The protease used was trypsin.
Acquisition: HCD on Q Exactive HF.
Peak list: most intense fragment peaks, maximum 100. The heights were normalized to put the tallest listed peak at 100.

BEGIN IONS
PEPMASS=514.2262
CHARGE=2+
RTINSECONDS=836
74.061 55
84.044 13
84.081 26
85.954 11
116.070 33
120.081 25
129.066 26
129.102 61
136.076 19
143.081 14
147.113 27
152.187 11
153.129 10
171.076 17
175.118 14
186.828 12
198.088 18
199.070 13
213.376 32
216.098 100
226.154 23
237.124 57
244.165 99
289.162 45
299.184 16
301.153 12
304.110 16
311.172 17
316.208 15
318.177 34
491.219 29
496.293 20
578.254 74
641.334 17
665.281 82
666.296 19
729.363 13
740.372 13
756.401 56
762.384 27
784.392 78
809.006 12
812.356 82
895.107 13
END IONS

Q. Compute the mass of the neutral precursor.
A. Multiplying (m/z − 1.00728) by 2 gives a neutral mass of 1026.438 Da.

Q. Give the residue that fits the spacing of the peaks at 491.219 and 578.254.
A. The peaks are 87.035 apart, matching serine (S) with residue mass 87.032.

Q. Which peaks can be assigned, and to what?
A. 175.118 is y1 +R, 289.162 is y2 +N, 491.219 is y4 +SD, 578.254 is y5 +S, 665.281 is y6 +S, 812.356 is y7 +F, 216.098 is b2 +TN, 198.088 is b2-H2O, 199.070 is b2-NH3, 74.061 is a1, 120.081 is imm. F

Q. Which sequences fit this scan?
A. TNFSSSDNR (confidence 0.99)

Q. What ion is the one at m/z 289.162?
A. Identity of m/z 289.162: y2 - the last 2 residues (NR), charge 1+.

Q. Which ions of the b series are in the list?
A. b2.